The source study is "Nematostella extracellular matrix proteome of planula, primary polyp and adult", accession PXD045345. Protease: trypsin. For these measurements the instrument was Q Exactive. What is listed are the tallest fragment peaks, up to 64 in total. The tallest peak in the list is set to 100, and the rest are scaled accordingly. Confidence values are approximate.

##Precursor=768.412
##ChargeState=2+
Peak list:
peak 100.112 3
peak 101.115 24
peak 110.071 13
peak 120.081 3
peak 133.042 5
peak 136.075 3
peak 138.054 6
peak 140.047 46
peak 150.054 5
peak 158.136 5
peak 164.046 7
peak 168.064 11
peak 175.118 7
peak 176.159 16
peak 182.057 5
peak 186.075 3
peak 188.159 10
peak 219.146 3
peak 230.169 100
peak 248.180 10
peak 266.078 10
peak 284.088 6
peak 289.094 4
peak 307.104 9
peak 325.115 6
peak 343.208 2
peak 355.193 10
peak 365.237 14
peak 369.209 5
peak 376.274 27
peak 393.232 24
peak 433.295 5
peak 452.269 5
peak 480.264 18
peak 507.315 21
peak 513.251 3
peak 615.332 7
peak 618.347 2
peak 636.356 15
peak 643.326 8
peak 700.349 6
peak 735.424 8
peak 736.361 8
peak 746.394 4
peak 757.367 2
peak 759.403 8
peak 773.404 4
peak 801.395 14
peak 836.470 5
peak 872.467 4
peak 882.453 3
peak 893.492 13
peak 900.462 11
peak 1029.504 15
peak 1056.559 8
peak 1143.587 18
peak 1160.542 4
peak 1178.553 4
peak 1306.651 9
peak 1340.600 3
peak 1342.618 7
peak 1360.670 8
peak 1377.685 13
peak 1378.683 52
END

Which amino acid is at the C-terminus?
The residue is lysine (K).

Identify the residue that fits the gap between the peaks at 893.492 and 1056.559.
Between the peaks lies a gap of 163.067, matching tyrosine (Y), for which the residue mass is 163.063.

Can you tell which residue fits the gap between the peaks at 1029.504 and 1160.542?
Taking the difference yields 131.038, in agreement with methionine (M), residue mass 131.040.

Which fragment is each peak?
  376.274 y(1) +K[TMT6plex]
  507.315 y(2) +M
  636.356 y(3) +E
  735.424 y(4) +V
  836.470 y(5) +T
  893.492 y(6) +G
  1056.559 y(7) +Y
  1143.587 y(8) +S
  393.232 b(1) +[TMT6plex]-Y
  480.264 b(2) +S
  643.326 b(3) +Y
  700.349 b(4) +G
  801.395 b(5) +T
  900.462 b(6) +V
  1029.504 b(7) +E
  1160.542 b(8) +M
  618.347 y(3)-H2O
  882.453 b(6)-H2O
  365.237 a(1)
  452.269 a(2)
  615.332 a(3)
  773.404 a(5)
  872.467 a(6)
  759.403 p-H2O++
  136.075 imm(Y)
  230.169 cleaved tag

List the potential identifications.
[TMT6plex]-YSYGTVEMK[TMT6plex]
Estimated probability: 99%